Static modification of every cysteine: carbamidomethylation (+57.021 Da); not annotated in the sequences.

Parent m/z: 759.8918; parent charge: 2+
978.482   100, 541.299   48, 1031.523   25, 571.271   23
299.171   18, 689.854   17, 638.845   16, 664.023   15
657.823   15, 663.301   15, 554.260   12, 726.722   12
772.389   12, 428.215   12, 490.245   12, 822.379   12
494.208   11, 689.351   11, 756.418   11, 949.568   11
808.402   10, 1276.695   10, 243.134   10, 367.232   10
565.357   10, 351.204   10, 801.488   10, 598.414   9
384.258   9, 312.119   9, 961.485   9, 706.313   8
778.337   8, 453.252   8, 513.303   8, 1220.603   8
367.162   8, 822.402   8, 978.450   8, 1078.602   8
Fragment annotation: 490.245 [y(3) +WER], 978.482 [y(7)], 554.260 [y(8)^2 +E], 1220.603 [y(9) +I], 299.171 [b(3) +ALN], 541.299 [b(5) +IE], 513.303 [a(5)]
Candidate: ALNIEPPFFWER (90%)
PTMs: none; Monoisotopic mass: 1517.7667 Da; Error: +1.5 ppm; Intensity explained: 35%; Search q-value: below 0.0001; Residues the ladder does not order: A1-N3, P6-F9, W10-R12

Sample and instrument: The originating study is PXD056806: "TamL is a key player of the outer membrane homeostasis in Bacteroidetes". The sample was prepared from Flavobacterium johnsoniae. Sample details: medium: CYE medium. The peptides result from digestion with trypsin. Acquired on timsTOF Pro.